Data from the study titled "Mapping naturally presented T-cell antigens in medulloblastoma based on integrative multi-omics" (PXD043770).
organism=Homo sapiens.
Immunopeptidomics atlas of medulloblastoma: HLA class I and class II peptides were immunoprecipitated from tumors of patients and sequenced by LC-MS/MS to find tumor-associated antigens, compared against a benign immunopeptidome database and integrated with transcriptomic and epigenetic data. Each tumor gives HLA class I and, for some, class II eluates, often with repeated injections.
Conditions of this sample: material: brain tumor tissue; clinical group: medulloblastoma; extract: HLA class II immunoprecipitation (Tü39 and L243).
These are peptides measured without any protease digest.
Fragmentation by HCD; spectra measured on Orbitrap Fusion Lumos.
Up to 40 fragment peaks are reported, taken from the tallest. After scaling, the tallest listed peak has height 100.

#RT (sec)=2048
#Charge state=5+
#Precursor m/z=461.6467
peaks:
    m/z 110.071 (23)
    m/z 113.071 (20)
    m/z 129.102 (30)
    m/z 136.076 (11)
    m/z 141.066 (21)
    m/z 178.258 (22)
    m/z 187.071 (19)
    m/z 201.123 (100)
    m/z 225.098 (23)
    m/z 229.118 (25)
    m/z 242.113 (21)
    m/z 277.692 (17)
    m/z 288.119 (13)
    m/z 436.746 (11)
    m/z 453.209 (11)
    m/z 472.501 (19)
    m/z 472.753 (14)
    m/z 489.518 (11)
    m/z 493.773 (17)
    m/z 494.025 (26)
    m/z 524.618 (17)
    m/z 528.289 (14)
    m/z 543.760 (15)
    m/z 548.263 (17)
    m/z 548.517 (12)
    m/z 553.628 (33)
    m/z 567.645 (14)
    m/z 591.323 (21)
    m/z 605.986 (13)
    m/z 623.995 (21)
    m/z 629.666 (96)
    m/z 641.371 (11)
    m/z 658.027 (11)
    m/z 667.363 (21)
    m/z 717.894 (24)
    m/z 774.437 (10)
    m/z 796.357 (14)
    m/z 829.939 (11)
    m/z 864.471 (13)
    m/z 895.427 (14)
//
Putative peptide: DLSHGSAQVKGHGKKVADALTNA (0.90)
Elemental formula: C97H162N32O33
Calculated mass: 2303.1982 Da
Precursor mass error: -0.5 ppm
Cleavages seen: 8 of 22
Fragment assignments: 229.118 = b2; 453.209 = b4; 796.357 = b8; 895.427 = b9; 567.645 = b17(3+); 605.986 = b18(3+); 629.666 = b19(3+); 667.363 = b20(3+); 187.071 = y2-NH3; 288.119 = y3-NH3; 201.123 = a2; 225.098 = int(SH); 110.071 = imm H